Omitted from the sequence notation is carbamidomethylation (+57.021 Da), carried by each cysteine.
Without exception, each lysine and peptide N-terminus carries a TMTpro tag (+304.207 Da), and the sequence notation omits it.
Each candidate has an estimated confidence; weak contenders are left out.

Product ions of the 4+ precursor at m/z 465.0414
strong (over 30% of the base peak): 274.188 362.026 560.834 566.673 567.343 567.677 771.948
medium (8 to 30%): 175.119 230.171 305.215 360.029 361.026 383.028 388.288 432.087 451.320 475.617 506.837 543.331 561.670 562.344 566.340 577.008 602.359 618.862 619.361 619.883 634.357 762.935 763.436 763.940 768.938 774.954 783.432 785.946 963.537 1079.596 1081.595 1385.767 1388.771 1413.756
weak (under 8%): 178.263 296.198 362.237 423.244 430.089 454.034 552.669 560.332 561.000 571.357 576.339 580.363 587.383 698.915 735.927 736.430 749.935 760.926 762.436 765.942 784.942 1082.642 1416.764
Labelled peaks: 451.320 = y1; 580.363 = y2; 506.837 = y3²⁺; 571.357 = y4²⁺; 619.883 = y5²⁺; 698.915 = y7²⁺; 423.244 = b5²⁺; 602.359 = b3-NH3; 305.215 = tag ion
ID: RGTPEKEK [high, 90%]
Chemical formula: C63[13C]21H144N16[15N]6O23; Theoretical neutral mass: 1856.1301 Da; Precursor mass error: +3.4 ppm; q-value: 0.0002; Source protein: Sorbin and SH3 domain-containing protein 2 (Sorbs2, Q3UTJ2); Location: 938-945; Taxon: Mus musculus; Order taken from the database: G2-T3

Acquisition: In terms of species, the sample is from Mus musculus. Sample details: material: heart. Cleaved with trypsin. Fragmentation was carried out by HCD, with Orbitrap Fusion Lumos as the instrument.